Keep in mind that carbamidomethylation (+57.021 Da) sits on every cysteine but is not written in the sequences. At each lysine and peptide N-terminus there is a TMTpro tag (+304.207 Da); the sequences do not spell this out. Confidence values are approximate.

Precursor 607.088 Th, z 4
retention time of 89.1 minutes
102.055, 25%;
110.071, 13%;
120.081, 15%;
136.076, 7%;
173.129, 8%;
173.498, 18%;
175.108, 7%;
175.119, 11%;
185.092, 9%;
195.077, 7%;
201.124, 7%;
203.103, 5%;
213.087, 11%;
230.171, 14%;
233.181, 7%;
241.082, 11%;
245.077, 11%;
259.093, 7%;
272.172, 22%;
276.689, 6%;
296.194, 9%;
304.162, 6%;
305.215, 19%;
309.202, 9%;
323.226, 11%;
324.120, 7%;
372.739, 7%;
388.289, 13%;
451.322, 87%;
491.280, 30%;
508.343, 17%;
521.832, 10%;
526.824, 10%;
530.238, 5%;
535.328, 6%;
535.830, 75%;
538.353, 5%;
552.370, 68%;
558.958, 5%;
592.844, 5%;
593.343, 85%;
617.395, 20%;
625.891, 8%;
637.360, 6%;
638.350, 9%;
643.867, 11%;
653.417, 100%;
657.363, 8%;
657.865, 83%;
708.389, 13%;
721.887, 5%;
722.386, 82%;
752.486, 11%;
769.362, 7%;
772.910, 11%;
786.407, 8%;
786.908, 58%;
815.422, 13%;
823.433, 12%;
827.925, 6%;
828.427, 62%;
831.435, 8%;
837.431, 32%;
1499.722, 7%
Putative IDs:
1. GEFKDEEETVTTK (99%)
Modified residues: only the fixed ones; Elemental formula: C88[13C]21H176N18[15N]6O36; Calculated monoisotopic mass: 2424.3206 Da; Intensity explained: 71%; Taxon: Mus musculus; Precursor neutral mass: 2424.323 Da; Stretches of unproven order: G1-E2
Marked peaks: {"immonium E": 102.055, "immonium F": 120.081, "internal-TV-CO": 173.129, "internal-TT-CO": 175.108, "internal-TT-H2O": 185.092, "internal-TV": 201.124, "internal-TT": 203.103, "internal-EE-H2O": 241.082, "internal-DE": 245.077, "internal-EE": 259.093, "y2^2+": 276.689, "cleaved tag": 305.215, "y1": 451.322, "b2": 491.280, "b4-H2O^2+": 526.824, "b4^2+": 535.830, "y2": 552.370, "b5^2+": 593.343, "b3": 638.350, "y3": 653.417, "b6^2+": 657.865, "b7^2+": 722.386, "y4": 752.486, "b8^2+": 786.908, "b9-H2O^2+": 828.427, "b9^2+": 837.431}

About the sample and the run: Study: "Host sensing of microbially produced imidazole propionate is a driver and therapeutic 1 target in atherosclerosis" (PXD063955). The sample was sourced from Mus musculus. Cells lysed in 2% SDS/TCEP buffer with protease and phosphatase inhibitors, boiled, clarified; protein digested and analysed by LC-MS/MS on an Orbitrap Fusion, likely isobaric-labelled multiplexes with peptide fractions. Proteolysis: trypsin. Fragmentation was carried out by HCD, with Orbitrap Fusion as the instrument.